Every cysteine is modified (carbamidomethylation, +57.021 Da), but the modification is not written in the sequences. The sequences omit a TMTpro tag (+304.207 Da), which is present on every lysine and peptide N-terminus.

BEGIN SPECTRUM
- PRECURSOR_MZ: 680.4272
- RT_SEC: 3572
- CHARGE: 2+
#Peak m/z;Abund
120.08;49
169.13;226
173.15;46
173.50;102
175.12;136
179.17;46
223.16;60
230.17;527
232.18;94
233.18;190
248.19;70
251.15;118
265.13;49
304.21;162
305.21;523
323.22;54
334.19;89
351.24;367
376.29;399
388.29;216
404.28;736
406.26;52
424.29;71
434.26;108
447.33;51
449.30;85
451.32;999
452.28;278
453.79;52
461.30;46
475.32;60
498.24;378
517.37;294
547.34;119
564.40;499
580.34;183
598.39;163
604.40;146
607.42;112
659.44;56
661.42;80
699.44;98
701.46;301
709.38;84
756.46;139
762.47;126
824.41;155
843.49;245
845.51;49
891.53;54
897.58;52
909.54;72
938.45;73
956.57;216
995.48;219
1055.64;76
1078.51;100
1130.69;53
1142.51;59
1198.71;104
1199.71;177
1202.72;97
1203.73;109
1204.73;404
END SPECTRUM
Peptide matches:
1) VLSGTFK	99%
Modifications: only the fixed ones; Backbone bonds with an ion: 6 of 6; Protein: Ethylmalonyl-CoA decarboxylase (Echdc1, Q6AYG5); Location: 203-209; Organism: Rattus norvegicus; Measured neutral mass: 1358.840 Da
Annotated peaks: 120.08 = immonium F | 305.21 = whole tag | 376.29 = a1 | 404.28 = b1 | 451.32 = y1 | 517.37 = b2 | 598.39 = y2 | 604.40 = b3 | 661.42 = b4 | 699.44 = y3 | 756.46 = y4 | 762.47 = b5 | 843.49 = y5 | 891.53 = b6-H2O | 909.54 = b6 | 956.57 = y6

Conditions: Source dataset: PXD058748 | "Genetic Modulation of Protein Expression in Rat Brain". The sample was obtained from Rattus norvegicus. Sample conditions: material: whole brain. Cleavage enzyme: trypsin. The fragmentation method was HCD, and the measurements were made on Orbitrap Fusion.